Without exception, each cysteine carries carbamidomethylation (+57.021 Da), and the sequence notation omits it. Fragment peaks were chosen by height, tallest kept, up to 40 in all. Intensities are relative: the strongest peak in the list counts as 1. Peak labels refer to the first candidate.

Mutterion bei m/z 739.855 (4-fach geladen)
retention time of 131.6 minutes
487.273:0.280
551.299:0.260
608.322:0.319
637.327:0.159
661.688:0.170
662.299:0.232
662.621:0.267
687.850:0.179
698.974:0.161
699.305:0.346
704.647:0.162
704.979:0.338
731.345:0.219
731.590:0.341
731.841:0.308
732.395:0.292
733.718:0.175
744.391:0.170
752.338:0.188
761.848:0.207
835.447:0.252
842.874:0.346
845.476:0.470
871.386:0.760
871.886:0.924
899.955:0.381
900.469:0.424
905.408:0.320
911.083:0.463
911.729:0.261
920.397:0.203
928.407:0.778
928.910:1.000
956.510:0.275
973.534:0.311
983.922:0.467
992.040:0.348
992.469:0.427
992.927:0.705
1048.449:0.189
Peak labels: {"y12++": 842.874, "y13++": 871.386, "y14++": 928.407, "y16+++": 704.647, "b6+": 732.395, "b7+": 845.476, "b8+": 973.534, "b8++": 487.273, "b9++": 551.299, "b10++": 608.322, "y11-H2O++": 752.338, "y15-NH3++": 983.922, "b8-NH3+": 956.510, "y16+++ iso1": 704.979, "y13++ iso1": 871.886, "y14++ iso1": 928.910}
Hits: {"LIKDDFLQQNGYT(fo)PYDRFCPFYK": "very low, 30%", "none of these": "moderate, 70%"}
Observed mass: 2955.391 Da

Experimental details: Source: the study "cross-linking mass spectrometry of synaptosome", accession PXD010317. The biological source of the sample is Mus musculus. Sample details: run type: fraction series; strain: C57BL/6; material: hippocampus; extract: synaptosome fraction; treatment: DSSO cross-linking; fraction: SCX fraction 19. Proteins were digested with trypsin. Instrument: LTQ Orbitrap Elite (fragmentation by CID).